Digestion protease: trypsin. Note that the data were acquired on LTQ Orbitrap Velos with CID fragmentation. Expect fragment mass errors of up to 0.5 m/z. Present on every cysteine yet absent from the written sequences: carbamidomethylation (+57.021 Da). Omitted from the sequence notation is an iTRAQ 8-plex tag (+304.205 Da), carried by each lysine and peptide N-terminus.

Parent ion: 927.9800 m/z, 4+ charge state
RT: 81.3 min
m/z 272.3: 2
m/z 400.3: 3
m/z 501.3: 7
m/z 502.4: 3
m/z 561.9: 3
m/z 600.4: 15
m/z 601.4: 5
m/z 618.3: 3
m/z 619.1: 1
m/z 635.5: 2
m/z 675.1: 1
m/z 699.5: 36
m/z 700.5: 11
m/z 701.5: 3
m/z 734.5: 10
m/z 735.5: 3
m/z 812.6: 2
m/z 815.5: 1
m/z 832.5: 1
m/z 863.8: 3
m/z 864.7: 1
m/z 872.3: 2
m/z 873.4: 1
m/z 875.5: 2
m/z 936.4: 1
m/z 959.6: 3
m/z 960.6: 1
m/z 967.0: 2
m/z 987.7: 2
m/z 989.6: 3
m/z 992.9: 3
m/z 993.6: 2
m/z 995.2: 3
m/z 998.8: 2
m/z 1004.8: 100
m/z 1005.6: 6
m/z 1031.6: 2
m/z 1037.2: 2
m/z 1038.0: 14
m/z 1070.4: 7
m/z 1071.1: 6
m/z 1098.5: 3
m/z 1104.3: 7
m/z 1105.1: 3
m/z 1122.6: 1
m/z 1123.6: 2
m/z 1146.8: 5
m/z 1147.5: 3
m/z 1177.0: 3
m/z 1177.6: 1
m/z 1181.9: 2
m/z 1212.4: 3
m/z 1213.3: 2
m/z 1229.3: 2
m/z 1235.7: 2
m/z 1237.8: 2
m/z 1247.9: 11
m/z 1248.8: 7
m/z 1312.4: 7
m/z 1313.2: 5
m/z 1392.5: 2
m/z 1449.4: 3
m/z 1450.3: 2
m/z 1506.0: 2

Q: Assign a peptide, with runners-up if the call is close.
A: TTQVPQYILDDFIQNDRAAECNIVVTQPR (prob. 0.99)

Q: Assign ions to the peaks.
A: 699.5 y(6); 600.4 y(5); 700.5 y(6) iso1; 1247.9 b(19)(2+); 734.5 b(4); 1312.4 b(20)(2+); 501.3 y(4); 601.4 y(5) iso1; 1212.4 b(18)(2+); 1449.4 b(22)(2+); 735.5 b(4) iso1; 1098.5 b(16)(2+); 959.6 b(6); 400.3 y(3); 1177.0 b(17)(2+); 502.4 y(4) iso1; 1506.0 b(23)(2+); 1237.8 y(21)(2+); 272.3 y(2); 960.6 b(6) iso1